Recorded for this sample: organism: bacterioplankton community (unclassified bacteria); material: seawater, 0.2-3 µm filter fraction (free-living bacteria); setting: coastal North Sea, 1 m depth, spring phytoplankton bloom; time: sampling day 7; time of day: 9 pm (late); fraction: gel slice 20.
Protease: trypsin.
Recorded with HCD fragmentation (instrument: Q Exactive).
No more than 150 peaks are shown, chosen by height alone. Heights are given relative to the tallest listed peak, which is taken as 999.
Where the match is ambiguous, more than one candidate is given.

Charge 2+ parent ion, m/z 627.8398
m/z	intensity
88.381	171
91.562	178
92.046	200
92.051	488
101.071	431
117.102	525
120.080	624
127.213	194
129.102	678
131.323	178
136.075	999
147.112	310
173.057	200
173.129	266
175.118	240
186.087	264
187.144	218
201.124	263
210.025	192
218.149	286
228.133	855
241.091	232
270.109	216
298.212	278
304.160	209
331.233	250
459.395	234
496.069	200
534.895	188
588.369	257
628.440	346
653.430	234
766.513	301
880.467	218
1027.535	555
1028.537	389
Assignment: VQFYEGTVIAK - 99%
Mods: none
Molecular formula: C59H91N13O17
Monoisotopic mass: 1253.6656 Da
Precursor mass error: -0.4 ppm
Cleavages seen: 6 of 10
Observed mass: 1253.665 Da
Order taken from the database: V1-Q2, Y4-E5, G6-V8
Peaks accounted for:
* 147.112 = y1
* 218.149 = y2
* 331.233 = y3
* 588.369 = y6
* 880.467 = y8
* 1027.535 = y9
* 228.133 = b2
* 129.102 = y1-H2O
* 201.124 = y2-NH3
* 101.071 = imm(Q)
* 120.080 = imm(F)
* 136.075 = imm(Y)
* 1028.537 = y9 isotope